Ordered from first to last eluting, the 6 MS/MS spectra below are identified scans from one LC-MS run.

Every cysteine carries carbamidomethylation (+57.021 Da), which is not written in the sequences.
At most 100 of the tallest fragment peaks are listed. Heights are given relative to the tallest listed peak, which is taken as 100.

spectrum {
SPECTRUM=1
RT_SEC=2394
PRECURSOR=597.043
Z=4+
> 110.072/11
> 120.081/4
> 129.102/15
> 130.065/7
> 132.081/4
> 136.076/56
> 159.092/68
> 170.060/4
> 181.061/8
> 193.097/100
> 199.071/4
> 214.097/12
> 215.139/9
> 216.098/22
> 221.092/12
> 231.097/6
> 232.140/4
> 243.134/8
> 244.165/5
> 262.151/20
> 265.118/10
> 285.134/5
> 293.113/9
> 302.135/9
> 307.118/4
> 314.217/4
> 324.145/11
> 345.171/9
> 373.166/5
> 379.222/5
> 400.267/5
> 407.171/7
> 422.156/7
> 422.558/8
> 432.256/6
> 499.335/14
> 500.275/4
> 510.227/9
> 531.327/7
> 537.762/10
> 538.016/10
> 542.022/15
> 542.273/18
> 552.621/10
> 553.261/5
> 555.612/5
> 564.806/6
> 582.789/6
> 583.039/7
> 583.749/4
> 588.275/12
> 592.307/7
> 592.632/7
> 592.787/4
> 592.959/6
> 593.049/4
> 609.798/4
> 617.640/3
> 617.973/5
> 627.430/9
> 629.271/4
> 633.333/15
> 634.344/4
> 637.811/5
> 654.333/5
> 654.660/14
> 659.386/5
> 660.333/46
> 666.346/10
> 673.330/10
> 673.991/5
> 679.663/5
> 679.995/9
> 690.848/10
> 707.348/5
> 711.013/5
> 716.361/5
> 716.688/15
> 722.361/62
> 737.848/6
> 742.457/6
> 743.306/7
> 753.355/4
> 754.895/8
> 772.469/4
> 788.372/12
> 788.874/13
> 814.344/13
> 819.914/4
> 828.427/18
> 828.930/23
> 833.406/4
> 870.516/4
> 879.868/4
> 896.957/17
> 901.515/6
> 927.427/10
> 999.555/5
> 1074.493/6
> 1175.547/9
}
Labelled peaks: 110.072 Imm-H | 120.081 Imm-F | 129.102 y_1-H2O | 136.076 Imm-Y | 159.092 Imm-W | 193.097 a_2 | 221.092 b_2 | 244.165 y_2 | 285.134 HF internal | 314.217 y_5(2+) | 324.145 WH internal | 345.171 WW-CO internal | 373.166 WW internal | 400.267 y_3 | 407.171 b_3 | 422.558 y_10(3+) | 499.335 y_4 | 510.227 WWH internal | 542.022 y_16(4+) | 542.273 y_16(4+)+i | 552.621 y_13(3+) | 564.806 y_9(2+) | 582.789 y_17(4+) | 583.039 y_17(4+)+i | 592.787 p-NH3(4+) | 627.430 y_5 | 633.333 y_10(2+) | 660.333 y_15(3+) | 690.848 y_11(2+) | 722.361 y_16(3+) | 742.457 y_6 | 754.895 y_12(2+) | 819.914 y_13-NH3(2+) | 828.427 y_13(2+) | 828.930 y_13(2+)+i | 870.516 y_7 | 879.868 b_13(2+) | 896.957 y_14(2+) | 999.555 y_8
Candidate: GYWWHFKDHEEQDKVRPK
Certainty: very strong

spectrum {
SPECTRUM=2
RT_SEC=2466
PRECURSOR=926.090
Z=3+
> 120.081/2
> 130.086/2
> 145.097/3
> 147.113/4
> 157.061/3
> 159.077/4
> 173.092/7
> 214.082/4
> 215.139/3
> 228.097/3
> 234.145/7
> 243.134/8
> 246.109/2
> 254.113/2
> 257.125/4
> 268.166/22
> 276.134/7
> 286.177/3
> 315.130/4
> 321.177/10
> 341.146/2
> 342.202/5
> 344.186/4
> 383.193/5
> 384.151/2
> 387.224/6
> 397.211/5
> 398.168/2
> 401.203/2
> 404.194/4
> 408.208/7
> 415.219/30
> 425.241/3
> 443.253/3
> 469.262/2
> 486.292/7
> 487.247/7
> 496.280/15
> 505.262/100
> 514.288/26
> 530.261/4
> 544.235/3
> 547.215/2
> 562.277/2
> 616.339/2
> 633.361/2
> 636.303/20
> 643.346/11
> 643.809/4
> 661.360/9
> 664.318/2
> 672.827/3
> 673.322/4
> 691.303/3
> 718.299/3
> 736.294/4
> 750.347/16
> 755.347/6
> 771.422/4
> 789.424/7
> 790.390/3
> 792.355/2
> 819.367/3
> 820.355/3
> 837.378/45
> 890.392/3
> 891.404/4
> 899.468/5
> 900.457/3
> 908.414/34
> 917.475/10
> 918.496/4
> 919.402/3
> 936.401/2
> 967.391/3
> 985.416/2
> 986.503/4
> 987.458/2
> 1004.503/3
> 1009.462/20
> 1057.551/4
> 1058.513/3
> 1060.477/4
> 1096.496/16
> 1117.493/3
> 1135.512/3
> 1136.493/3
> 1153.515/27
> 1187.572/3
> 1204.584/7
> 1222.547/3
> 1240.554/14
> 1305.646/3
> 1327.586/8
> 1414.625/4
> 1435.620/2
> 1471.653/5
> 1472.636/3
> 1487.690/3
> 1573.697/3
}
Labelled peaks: 120.081 Imm-F | 130.086 y_1-NH3 | 145.097 a_2 | 147.113 y_1 | 159.077 SA internal | 173.092 b_2 | 215.139 TI internal | 228.097 TGS-H2O internal | 234.145 y_2 | 243.134 IE internal | 246.109 TGS internal | 257.125 QQ internal | 268.166 b_3-H2O | 276.134 FQ internal | 286.177 b_3 | 321.177 y_3 | 342.202 IEV internal | 387.224 a_4 | 397.211 b_4-H2O | 404.194 FQQ internal | 408.208 y_4 | 415.219 b_4 | 443.253 TIEV internal | 486.292 a_5 | 487.247 y_5-H2O | 496.280 b_5-H2O | 505.262 y_5 | 514.288 b_5 | 633.361 a_6 | 636.303 y_6 | 643.346 b_6-H2O | 661.360 b_6 | 750.347 y_7 | 819.367 y_8-H2O | 820.355 y_8-NH3 | 837.378 y_8 | 899.468 b_8-H2O | 900.457 b_8-NH3 | 908.414 y_9 | 917.475 b_8 | 985.416 y_21-H2O(2+) | 986.503 b_9-H2O | 1004.503 b_9 | 1009.462 y_10 | 1058.513 b_10-NH3 | 1096.496 y_11 | 1135.512 y_12-H2O | 1136.493 y_12-NH3 | 1153.515 y_12 | 1187.572 b_11-NH3 | 1204.584 b_11 | 1222.547 y_13-H2O | 1240.554 y_13 | 1305.646 b_12 | 1327.586 y_14 | 1414.625 y_15
Candidate: ATIEVFQQSAETGSSSGSTASNMPSSSK
Certainty: very strong

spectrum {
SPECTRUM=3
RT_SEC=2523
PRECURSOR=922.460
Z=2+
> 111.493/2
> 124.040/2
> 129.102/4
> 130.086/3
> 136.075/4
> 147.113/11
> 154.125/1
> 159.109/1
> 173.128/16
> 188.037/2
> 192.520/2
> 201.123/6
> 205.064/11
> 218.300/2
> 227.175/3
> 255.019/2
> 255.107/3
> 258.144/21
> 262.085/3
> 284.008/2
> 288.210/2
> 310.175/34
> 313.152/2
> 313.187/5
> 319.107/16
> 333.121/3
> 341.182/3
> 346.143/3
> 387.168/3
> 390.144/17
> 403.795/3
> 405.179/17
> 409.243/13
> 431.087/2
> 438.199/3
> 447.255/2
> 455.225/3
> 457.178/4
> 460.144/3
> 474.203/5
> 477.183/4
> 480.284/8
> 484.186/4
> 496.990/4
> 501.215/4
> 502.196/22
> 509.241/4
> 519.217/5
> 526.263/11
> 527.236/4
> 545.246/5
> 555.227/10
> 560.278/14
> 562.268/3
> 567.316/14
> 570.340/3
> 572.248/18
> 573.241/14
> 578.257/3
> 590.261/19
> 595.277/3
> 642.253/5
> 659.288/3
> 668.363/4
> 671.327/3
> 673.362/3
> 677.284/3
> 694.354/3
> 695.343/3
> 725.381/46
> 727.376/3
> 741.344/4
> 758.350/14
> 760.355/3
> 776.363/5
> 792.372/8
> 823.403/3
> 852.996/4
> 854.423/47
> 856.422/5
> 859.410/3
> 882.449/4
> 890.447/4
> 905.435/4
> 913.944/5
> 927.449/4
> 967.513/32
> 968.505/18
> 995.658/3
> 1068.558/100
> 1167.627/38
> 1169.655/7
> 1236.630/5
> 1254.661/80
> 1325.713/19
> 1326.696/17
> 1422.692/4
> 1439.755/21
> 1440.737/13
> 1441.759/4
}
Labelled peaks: 129.102 y_1-H2O | 130.086 y_1-NH3 | 136.075 Imm-Y | 147.113 y_1 | 173.128 a_2 | 201.123 b_2 | 205.064 GM[+15.9949] internal | 258.144 b_3 | 262.085 M[+15.9949]N internal | 310.175 y_2 | 319.107 GM[+15.9949]N internal | 333.121 M[+15.9949]NA internal | 341.182 b_4-CH4SO | 387.168 b_4-H2O | 390.144 GM[+15.9949]NA internal | 405.179 b_4 | 409.243 y_3 | 455.225 b_5-CH4SO | 480.284 y_4 | 501.215 b_5-H2O | 502.196 b_5-NH3 | 519.217 b_5 | 526.263 y_10-NH3(2+) | 562.268 a_6 | 567.316 y_5 | 572.248 b_6-H2O | 573.241 b_6-NH3 | 590.261 b_6 | 659.288 b_7-H2O | 668.363 y_6 | 677.284 b_7 | 725.381 y_7 | 758.350 b_8-H2O | 776.363 b_8 | 854.423 y_8 | 859.410 b_9-H2O | 913.944 p-NH3(2+) | 967.513 y_9 | 1068.558 y_10 | 1167.627 y_11 | 1236.630 y_12-H2O | 1254.661 y_12 | 1325.713 y_13 | 1422.692 y_14-NH3 | 1439.755 y_14
Candidate: SLGM[+15.9949]NASVTIEGTSAVYK
Certainty: very strong

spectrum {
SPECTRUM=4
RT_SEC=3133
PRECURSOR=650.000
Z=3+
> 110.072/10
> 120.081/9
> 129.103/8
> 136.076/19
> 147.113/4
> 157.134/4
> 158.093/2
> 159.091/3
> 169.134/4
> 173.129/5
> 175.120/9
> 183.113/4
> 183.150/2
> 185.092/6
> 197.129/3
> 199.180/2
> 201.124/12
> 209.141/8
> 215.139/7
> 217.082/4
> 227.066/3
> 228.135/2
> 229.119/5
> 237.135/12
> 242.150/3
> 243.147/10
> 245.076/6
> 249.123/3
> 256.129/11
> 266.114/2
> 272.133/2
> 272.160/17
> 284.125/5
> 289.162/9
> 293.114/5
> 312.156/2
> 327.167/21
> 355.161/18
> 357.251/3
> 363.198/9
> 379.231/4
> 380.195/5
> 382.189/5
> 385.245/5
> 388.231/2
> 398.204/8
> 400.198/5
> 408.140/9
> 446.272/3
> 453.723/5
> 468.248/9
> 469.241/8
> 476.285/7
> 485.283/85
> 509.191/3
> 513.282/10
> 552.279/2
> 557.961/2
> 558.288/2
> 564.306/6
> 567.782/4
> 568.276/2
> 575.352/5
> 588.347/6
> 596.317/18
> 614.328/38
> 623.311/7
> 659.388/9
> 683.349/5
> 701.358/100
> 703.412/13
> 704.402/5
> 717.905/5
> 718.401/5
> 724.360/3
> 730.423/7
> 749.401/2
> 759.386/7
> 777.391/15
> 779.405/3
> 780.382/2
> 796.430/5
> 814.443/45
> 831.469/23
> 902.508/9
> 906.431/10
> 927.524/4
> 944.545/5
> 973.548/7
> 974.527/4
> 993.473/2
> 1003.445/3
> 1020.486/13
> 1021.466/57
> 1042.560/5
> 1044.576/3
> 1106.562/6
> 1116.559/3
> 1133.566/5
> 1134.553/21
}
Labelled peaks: 110.072 Imm-H | 136.076 Imm-Y | 158.093 y_1-NH3 | 169.134 PV-CO internal | 173.129 LS-CO internal | 175.120 y_1 | 183.113 LS-H2O internal | 197.129 PV internal | 201.124 LS internal | 209.141 a_2 | 215.139 LT internal | 217.082 SE internal | 227.066 EN[+0.9840]-H2O internal | 229.119 N[+0.9840]L internal | 237.135 b_2 | 243.147 y_5(2+) | 245.076 EN[+0.9840] internal | 272.133 y_3-NH3 | 289.162 y_3 | 293.114 YE internal | 380.195 b_6-H2O(2+) | 382.189 b_3-H2O | 388.231 y_4 | 400.198 b_3 | 408.140 YEN[+0.9840] internal | 453.723 b_7(2+) | 485.283 y_5 | 509.191 TYEN[+0.9840] internal | 513.282 b_4 | 567.782 b_9(2+) | 596.317 b_5-H2O | 614.328 b_5 | 683.349 y_7-H2O | 701.358 y_7 | 749.401 a_6 | 759.386 b_6-H2O | 777.391 b_6 | 796.430 y_8-H2O | 814.443 y_8 | 906.431 b_7 | 927.524 y_9 | 993.473 a_8 | 1003.445 b_8-H2O | 1021.466 b_8 | 1042.560 y_10 | 1134.553 b_9
Candidate: HVYLTYEN[+0.9840]LLSEPVGGR
Certainty: very strong

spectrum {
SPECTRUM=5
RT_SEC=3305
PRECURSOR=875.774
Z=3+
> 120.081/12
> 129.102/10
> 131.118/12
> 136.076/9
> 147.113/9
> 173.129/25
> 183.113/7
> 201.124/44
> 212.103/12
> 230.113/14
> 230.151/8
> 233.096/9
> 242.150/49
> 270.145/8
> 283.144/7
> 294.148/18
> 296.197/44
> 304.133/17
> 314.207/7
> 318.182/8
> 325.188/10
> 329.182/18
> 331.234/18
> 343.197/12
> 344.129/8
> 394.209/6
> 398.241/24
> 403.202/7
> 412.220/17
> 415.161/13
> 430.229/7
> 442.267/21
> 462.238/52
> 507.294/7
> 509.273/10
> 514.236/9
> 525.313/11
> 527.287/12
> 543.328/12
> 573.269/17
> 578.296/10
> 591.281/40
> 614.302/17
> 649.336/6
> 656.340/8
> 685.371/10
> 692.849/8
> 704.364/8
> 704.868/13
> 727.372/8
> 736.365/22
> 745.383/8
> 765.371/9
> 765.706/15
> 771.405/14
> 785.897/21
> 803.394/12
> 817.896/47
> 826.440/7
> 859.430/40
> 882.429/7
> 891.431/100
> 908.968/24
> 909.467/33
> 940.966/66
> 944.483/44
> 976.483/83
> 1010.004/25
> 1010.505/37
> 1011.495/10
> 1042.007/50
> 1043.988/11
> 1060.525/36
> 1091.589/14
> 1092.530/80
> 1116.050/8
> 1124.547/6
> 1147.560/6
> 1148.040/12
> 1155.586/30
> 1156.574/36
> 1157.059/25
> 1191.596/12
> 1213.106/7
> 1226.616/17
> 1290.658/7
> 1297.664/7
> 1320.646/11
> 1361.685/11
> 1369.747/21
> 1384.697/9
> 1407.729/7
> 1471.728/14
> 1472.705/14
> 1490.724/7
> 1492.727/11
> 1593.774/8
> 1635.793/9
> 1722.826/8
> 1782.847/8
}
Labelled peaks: 120.081 Imm-F | 129.102 y_1-H2O | 136.076 Imm-Y | 147.113 y_1 | 173.129 a_2 | 183.113 b_2-H2O | 201.124 b_2 | 212.103 QT-H2O internal | 230.113 QT internal | 230.151 y_2-CH4SO | 233.096 TM internal | 242.150 LQ internal | 294.148 y_2 | 296.197 b_3-H2O | 304.133 TMA internal | 314.207 b_3 | 318.182 AVF internal | 325.188 LQT-H2O internal | 329.182 SLQ internal | 343.197 LQT internal | 398.241 y_4-CH4SO | 403.202 TMAV internal | 430.229 SLQT internal | 442.267 b_4 | 462.238 y_4 | 527.287 y_5-CH4SO | 573.269 y_5-H2O | 578.296 y_10(2+) | 591.281 y_5 | 649.336 y_12(2+) | 656.340 b_6-H2O | 692.849 y_13(2+) | 704.364 y_14-CH4SO(2+) | 704.868 y_14-CH4SO(2+)+i | 736.365 y_14(2+) | 745.383 b_7 | 785.897 y_15-CH4SO(2+) | 817.896 y_15(2+) | 826.440 b_8-H2O | 859.430 y_16-CH4SO(2+) | 882.429 y_16-H2O(2+) | 891.431 y_16(2+) | 908.968 y_17-CH4SO(2+) | 909.467 y_17-CH4SO(2+)+i | 940.966 y_17(2+) | 944.483 y_18-CH4SO(2+) | 976.483 y_18(2+) | 1010.004 y_19-CH4SO(2+) | 1010.505 y_19-CH4SO(2+)+i | 1042.007 y_19(2+) | 1060.525 y_20-CH4SO(2+) | 1091.589 y_10-CH4SO | 1092.530 y_20(2+) | 1147.560 y_21-H2O(2+) | 1148.040 y_21-NH3(2+) | 1155.586 y_10 | 1213.106 y_22(2+) | 1226.616 y_11 | 1297.664 y_12 | 1384.697 y_13 | 1407.729 y_14-CH4SO | 1471.728 y_14
Candidate: LSLQTMAVFYSSAAPRPVDEPAM[+15.9949]K
Certainty: very strong

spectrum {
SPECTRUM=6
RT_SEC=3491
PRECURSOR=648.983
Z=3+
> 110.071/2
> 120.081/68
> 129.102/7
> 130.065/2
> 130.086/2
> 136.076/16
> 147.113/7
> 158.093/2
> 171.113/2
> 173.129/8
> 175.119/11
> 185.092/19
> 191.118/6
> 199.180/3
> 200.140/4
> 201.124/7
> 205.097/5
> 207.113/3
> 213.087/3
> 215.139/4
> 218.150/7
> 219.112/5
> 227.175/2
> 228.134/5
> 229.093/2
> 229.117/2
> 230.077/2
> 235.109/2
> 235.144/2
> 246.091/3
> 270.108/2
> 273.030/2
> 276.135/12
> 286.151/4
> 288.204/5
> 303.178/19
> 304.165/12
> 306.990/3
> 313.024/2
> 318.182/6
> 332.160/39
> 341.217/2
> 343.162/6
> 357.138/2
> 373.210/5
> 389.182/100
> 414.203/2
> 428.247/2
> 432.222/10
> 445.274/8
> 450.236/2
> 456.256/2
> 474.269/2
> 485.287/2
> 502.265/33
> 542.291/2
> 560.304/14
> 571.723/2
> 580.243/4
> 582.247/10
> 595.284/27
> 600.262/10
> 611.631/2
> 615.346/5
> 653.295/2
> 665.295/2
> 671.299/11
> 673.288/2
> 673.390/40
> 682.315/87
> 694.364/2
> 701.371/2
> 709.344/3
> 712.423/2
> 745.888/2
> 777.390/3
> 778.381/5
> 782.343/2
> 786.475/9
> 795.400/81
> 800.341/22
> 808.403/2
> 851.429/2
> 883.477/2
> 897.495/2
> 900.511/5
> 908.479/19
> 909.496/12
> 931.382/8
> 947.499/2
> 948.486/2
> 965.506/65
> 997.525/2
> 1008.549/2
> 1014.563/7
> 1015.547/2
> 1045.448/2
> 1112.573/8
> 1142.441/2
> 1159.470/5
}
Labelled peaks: 129.102 y_1-H2O | 130.086 y_1-NH3 | 147.113 y_1 | 185.092 a_2 | 200.140 y_2-H2O | 201.124 y_2-NH3 | 213.087 b_2 | 218.150 y_2 | 270.108 b_3 | 341.217 NLL internal | 343.162 LDN internal | 357.138 b_4 | 428.247 y_4-NH3 | 445.274 y_4 | 542.291 y_5-H2O | 560.304 y_5 | 582.247 b_7-H2O | 600.262 b_7 | 653.295 b_8-H2O | 671.299 b_8 | 673.390 y_6 | 786.475 y_7 | 800.341 b_9 | 900.511 y_8 | 931.382 b_10 | 997.525 y_9-NH3 | 1014.563 y_9 | 1142.441 b_12-NH3 | 1159.470 b_12
Candidate: DPGSGSVAEMNNLLDNIAK
Certainty: very strong

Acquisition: Organism of origin: Homo sapiens. The digestion used trypsin. Peptides were fragmented with HCD.